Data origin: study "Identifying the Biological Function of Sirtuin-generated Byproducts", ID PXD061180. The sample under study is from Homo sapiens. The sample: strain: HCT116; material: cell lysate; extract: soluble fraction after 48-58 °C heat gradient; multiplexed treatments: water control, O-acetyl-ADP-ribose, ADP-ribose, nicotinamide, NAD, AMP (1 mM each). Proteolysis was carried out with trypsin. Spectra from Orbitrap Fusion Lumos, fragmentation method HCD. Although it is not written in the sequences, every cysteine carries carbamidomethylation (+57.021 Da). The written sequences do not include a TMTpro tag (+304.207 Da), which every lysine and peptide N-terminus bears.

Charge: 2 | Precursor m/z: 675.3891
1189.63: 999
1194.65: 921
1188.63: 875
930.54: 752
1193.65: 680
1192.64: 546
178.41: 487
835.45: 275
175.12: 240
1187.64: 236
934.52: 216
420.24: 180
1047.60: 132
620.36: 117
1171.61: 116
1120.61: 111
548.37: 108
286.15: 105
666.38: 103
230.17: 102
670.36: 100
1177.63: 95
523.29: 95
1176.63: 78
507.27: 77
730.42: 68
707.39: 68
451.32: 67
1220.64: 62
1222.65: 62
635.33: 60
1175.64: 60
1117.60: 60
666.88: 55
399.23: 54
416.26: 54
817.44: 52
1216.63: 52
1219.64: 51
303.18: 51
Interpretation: DSLSQVLQR
ID confidence: very high
Chemical formula: C51[13C]7H101N15[15N]2O19; Monoisotopic mass: 1348.7635 Da; Error: +0.1 ppm; Explained intensity: 30%; Cleavages seen: 8 of 8; Protein match: Biogenesis of lysosome-related organelles complex 1 subunit 5 (BLOC1S5, Q8TDH9); Protein positions: 100-108; Taxon: Homo sapiens; Measured neutral mass: 1348.764 Da; Stretches of unproven order: none
Assignments: {"y1": 175.12, "y2-NH3": 286.15, "y2": 303.18, "y3-NH3": 399.23, "y3": 416.26, "b1": 420.24, "b2": 507.27, "b3": 620.36, "precursor-H2O²⁺": 666.38, "precursor-NH3²⁺": 666.88, "b4": 707.39, "y6": 730.42, "b5-H2O": 817.44, "b5": 835.45, "y8": 930.54, "b6": 934.52, "b7": 1047.60}